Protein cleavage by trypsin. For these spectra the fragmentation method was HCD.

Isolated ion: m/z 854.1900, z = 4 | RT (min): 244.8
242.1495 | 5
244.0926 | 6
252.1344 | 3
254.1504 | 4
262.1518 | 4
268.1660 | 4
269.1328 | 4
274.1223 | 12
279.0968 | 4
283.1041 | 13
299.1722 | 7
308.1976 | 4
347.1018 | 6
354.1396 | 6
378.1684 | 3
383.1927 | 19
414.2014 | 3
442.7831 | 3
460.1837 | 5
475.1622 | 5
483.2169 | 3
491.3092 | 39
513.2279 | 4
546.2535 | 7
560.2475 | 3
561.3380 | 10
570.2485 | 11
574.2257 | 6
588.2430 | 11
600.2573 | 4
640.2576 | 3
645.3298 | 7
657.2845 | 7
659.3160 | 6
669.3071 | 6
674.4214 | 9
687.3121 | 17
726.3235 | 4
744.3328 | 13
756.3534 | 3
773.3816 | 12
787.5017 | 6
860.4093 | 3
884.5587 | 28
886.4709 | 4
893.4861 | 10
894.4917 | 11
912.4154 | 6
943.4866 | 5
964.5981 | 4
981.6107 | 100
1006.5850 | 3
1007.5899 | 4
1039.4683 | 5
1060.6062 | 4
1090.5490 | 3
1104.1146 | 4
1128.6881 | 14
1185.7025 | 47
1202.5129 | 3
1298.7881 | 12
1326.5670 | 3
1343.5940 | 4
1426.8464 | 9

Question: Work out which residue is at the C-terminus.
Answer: Arginine, written R.

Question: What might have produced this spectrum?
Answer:
  LC[+57.0215]ADGAVGPATNESPGIDYVQIGFPPLLSIVSR (secure, 99%)

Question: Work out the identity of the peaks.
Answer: int. QI = 242.1495, int. NE = 244.0926, int. VGP = 254.1504, y2 = 262.1518, int. PGI = 268.1660, b2 = 274.1223, int. DY = 279.0968, int. QIG = 299.1722, int. PPL = 308.1976, int. C[+57.0215]AD = 347.1018, int. DYV = 378.1684, int. PGID = 383.1927, y8^2 = 442.7831, b4 = 460.1837, y9^2 = 491.3092, int. PATNE = 513.2279, int. PGIDY = 546.2535, a6 = 560.2475, y5 = 561.3380, b6 = 588.2430, int. PGIDYV = 645.3298, a7 = 659.3160, b7-H2O = 669.3071, y6 = 674.4214, b7 = 687.3121, b8-H2O = 726.3235, b8 = 744.3328, y7 = 787.5017, y8 = 884.5587, y9 = 981.6107, y10 = 1128.6881, y11 = 1185.7025, y12 = 1298.7881, b14-NH3 = 1326.5670, b14 = 1343.5940, y13 = 1426.8464